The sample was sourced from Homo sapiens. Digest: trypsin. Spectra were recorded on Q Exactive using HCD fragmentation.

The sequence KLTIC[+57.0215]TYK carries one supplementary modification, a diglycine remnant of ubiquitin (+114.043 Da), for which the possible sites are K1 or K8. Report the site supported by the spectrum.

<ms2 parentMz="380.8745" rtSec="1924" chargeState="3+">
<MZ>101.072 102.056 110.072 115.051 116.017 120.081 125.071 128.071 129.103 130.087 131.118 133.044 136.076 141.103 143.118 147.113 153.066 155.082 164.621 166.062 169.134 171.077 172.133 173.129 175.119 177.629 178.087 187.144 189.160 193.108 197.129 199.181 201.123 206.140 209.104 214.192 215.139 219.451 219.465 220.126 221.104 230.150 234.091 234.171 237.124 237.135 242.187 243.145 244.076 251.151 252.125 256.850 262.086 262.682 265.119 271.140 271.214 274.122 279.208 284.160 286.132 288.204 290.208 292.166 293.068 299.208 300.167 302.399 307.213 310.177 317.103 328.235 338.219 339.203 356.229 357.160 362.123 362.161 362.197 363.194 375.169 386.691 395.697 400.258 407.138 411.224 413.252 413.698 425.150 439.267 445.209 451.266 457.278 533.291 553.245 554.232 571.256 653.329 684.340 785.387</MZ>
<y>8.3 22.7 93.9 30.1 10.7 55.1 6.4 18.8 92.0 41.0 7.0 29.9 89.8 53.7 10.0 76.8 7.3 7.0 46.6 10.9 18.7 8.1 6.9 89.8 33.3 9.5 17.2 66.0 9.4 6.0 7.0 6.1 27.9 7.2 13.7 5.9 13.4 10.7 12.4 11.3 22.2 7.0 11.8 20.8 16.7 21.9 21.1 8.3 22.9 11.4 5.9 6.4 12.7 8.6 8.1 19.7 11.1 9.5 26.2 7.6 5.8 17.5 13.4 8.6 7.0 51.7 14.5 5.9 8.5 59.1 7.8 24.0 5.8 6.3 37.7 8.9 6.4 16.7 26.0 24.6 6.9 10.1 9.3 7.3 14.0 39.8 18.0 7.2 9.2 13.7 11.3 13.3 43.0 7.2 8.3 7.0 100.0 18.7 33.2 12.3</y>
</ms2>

y1 at 147.113, y2 at 310.177 and y4 at 571.256 can be explained by K1 but not by K8. The modification is located at K1, i.e. K[+114.0429]LTIC[+57.0215]TYK.

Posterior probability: 99%
Peak labels:
129.103 y1-H2O
130.087 y1-NH3
133.044 C(cam) immonium
136.076 Y immonium
147.113 y1
286.132 y4++
292.166 y2-H2O
310.177 y2
328.235 a2
338.219 b2-H2O
339.203 b2-NH3
356.229 b2
357.160 int(TIC[+57.0215]-H2O)
375.169 int(TIC[+57.0215])
407.138 int(C[+57.0215]TY-H2O)
411.224 y3
425.150 int(C[+57.0215]TY)
439.267 b3-H2O
457.278 b3
553.245 y4-H2O
554.232 y4-NH3
571.256 y4
684.340 y5
785.387 y6